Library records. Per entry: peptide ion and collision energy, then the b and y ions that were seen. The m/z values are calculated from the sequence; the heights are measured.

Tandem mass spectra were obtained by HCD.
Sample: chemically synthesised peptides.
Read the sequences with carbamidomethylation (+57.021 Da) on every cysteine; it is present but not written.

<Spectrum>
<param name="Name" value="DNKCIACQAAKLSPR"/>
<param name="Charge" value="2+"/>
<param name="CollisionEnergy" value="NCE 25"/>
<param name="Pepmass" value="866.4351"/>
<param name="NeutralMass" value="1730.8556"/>
<mass_to_charge>175.119 272.172 359.204 518.203 631.287 671.420 687.853 751.900 808.922 1030.546 1101.583 1214.667</mass_to_charge>
<abundance>15 15 35 23 22 17 26 23 100 21 53 19</abundance>
<annotation>"y1" "y2" "y3" "b4" "b5" "y6" "y12^2" "y13^2" "y14^2" "y9" "y10" "y11"</annotation>
</Spectrum>

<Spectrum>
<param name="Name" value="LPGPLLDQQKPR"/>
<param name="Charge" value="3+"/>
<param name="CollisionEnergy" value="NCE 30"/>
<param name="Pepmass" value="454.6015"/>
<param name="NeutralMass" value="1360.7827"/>
<mass_to_charge>175.119 211.144 268.166 272.172 328.696 365.218 386.209 400.267 442.751 478.302 499.293 528.325 547.819 576.330 594.343 624.857 656.384 706.413 771.411 884.495 997.579</mass_to_charge>
<abundance>8 17 9 16 6 4 4 7 12 6 10 4 49 100 3 76 6 3 9 6 2</abundance>
<annotation>"y1" "b2" "b3" "y2" "y5^2" "b4" "y6^2" "y3" "y7^2" "b5" "y8^2" "y4" "y9^2" "y10^2" "b11^2" "y11^2" "y5" "b7" "y6" "y7" "y8"</annotation>
</Spectrum>

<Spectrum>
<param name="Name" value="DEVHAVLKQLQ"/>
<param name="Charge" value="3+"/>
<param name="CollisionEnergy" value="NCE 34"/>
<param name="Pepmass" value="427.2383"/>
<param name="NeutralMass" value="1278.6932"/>
<mass_to_charge>147.076 241.106 245.077 260.160 276.624 315.203 344.145 388.219 468.785 481.204 510.777 516.314 518.319 552.241 567.319 582.840 629.398 651.310 728.466 764.394 799.504 892.489 936.562</mass_to_charge>
<abundance>100 7 53 26 4 2 3 10 47 43 11 49 11 67 5 2 33 44 11 24 24 5 2</abundance>
<annotation>"y1" "b4^2" "b2" "y2" "b5^2" "y5^2" "b3" "y3" "y8^2" "b4" "b9^2" "y4" "y9^2" "b5" "b10^2" "y10^2" "y5" "b6" "y6" "b7" "y7" "b8" "y8"</annotation>
</Spectrum>

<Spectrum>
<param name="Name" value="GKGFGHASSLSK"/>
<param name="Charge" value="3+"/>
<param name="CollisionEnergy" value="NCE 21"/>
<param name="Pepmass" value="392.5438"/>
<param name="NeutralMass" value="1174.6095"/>
<mass_to_charge>147.113 186.124 234.145 292.651 328.169 365.198 371.685 393.709 415.201 434.261 467.243 471.743 495.754 515.259 521.293 592.330 786.410</mass_to_charge>
<abundance>6 13 4 15 4 5 2 9 2 2 3 5 100 6 10 15 2</abundance>
<annotation>"y1" "b2" "y2" "b6^2" "b7^2" "y7^2" "b8^2" "y8^2" "b9^2" "y4" "y9^2" "b10^2" "y10^2" "b11^2" "y5" "y6" "y8"</annotation>
</Spectrum>

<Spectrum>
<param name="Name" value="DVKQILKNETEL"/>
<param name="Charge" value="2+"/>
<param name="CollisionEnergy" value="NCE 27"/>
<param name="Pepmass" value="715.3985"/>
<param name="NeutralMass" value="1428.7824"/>
<mass_to_charge>132.102 215.103 261.145 343.198 362.192 367.190 413.263 470.285 471.256 491.235 534.806 544.303 584.340 585.330 605.278 608.351 649.851 657.885 697.424 733.373 825.519 846.457 959.541 1068.605 1087.599 1169.652 1215.694 1298.695</mass_to_charge>
<abundance>8 13 12 23 19 1 1 3 48 3 12 1 61 34 8 100 81 49 39 48 11 48 33 13 28 11 4 1</abundance>
<annotation>"y1" "b2" "y2" "b3" "y3" "y6^2" "b7^2" "b8^2" "b4" "y4" "b9^2" "y9^2" "b5" "b10^2" "y5" "y10^2" "b11^2" "y11^2" "b6" "y6" "b7" "y7" "y8" "b9" "y9" "b10" "y10" "b11"</annotation>
</Spectrum>

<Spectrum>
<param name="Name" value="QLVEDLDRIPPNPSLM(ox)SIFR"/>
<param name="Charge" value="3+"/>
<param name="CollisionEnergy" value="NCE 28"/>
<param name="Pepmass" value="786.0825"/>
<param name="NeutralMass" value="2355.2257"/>
<mass_to_charge>175.119 242.150 341.218 483.758 589.305 590.322 637.832 669.339 694.374 772.424 829.938 869.455 886.480 943.993 966.508 1008.515 1058.049 1080.551 1082.584 1114.591 1177.603</mass_to_charge>
<abundance>23 38 8 37 5 5 100 8 7 8 16 15 24 21 40 44 49 8 24 6 16</abundance>
<annotation>"y1" "b2" "b3" "y8^2" "y10^2" "b10^2" "y11^2" "y5" "y12^2" "y13^2" "y14^2" "y7" "y15^2" "y16^2" "y8" "y17^2" "y18^2" "y9" "b9" "y19^2" "y10"</annotation>
</Spectrum>

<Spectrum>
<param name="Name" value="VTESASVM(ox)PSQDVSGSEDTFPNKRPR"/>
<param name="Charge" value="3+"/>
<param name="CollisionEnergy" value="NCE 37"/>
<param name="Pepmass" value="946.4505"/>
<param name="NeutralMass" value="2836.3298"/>
<mass_to_charge>175.119 201.123 272.172 384.235 417.198 428.273 508.293 556.368 565.807 745.871 767.464 795.405 852.919 914.532 916.948 960.464 1008.990 1015.580 1082.508 1130.607 1132.042 1175.558 1211.077 1254.593 1319.114 1490.735</mass_to_charge>
<abundance>12 18 18 8 5 6 19 4 4 6 11 55 8 6 7 11 100 30 19 6 4 6 4 4 5 6</abundance>
<annotation>"y1" "b2" "y2" "y6^2" "b4" "y3" "y8^2" "y4" "y9^2" "y13^2" "y6" "y14^2" "y15^2" "y7" "y16^2" "y17^2" "y18^2" "y8" "y19^2" "y9" "y20^2" "y21^2" "y22^2" "y23^2" "y24^2" "y13"</annotation>
</Spectrum>

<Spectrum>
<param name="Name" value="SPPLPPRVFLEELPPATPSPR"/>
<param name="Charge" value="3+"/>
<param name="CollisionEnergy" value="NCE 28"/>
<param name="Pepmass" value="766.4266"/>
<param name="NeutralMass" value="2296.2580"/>
<mass_to_charge>175.119 185.092 282.145 363.201 395.229 411.727 456.257 468.269 492.282 496.290 552.832 557.304 617.353 628.341 681.874 725.394 727.388 738.417 786.943 822.447 903.499 935.531 952.025 991.572 1008.568 1057.094 1064.573 1104.656 1193.616 1233.699 1362.742 1475.826</mass_to_charge>
<abundance>1 16 9 6 13 100 3 2 1 1 1 2 4 2 21 24 1 14 2 67 1 2 22 1 4 34 1 1 1 1 8 16</abundance>
<annotation>"y1" "b2" "b3" "y7^2" "b4" "y8^2" "y4" "y9^2" "b5" "b9^2" "b10^2" "y5" "b11^2" "y6" "b12^2" "y7" "y13^2" "b13^2" "b14^2" "y8" "y16^2" "y9" "y17^2" "b9" "y18^2" "y19^2" "y10" "b10" "y11" "b11" "b12" "b13"</annotation>
</Spectrum>

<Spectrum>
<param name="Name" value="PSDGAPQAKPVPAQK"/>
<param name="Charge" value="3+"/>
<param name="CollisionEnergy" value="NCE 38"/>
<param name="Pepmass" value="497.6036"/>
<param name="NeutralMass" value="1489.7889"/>
<mass_to_charge>147.113 185.092 275.171 300.119 346.208 357.140 428.178 443.261 475.241 483.790 524.775 532.317 596.346 639.382 653.289 697.375 767.477 838.515 1063.626</mass_to_charge>
<abundance>27 15 10 14 8 6 30 100 3 3 8 38 6 49 7 5 7 13 18</abundance>
<annotation>"y1" "b2" "y2" "b3" "y3" "b4" "b5" "y4" "b10^2" "y9^2" "b11^2" "y10^2" "y12^2" "y6" "b7" "y14^2" "y7" "y8" "y10"</annotation>
</Spectrum>